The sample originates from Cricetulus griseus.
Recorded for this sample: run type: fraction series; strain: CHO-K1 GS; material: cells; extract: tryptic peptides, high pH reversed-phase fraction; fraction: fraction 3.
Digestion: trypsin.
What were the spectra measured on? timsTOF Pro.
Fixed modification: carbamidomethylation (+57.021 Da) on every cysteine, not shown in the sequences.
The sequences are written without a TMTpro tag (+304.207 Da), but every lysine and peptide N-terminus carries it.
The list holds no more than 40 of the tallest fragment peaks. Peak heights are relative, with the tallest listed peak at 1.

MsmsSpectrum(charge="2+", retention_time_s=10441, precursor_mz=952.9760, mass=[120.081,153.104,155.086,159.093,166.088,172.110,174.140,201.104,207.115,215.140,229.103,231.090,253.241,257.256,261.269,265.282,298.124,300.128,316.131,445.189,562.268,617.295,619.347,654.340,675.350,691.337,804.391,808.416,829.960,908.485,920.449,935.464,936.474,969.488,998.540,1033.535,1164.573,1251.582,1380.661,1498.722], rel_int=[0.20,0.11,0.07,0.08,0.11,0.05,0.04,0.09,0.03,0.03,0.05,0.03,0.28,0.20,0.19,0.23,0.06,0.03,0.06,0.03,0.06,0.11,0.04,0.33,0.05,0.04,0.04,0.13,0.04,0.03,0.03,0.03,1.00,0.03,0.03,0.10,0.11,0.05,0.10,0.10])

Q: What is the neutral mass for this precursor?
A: 1903.937 Da, calculated as (m/z − 1.00728) × 2.

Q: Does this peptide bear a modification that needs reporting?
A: Nope.

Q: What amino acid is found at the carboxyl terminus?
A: Phenylalanine, symbol F.

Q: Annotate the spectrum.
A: 120.081 = imm F; 166.088 = y_1; 201.104 = internal-PM-CO; 229.103 = internal-PM; 298.124 = internal-PMS-H2O; 316.131 = internal-PMS; 562.268 = internal-PMSFV; 654.340 = b_3; 675.350 = internal-PMSFVL; 808.416 = b_5; 908.485 = a_6; 936.474 = b_6; 969.488 = y_8; 1033.535 = b_7; 1164.573 = b_8; 1251.582 = b_9; 1380.661 = b_10-H2O

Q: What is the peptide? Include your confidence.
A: FSDPGQPMSFVLEF - 0.99

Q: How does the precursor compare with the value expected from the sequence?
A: theoretical_mz=952.9748; error=+1.2 ppm.

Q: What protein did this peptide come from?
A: Nucleosome assembly protein 1-like 4 (Nap1l4, A0A8C2MEZ2), residues 195 to 208.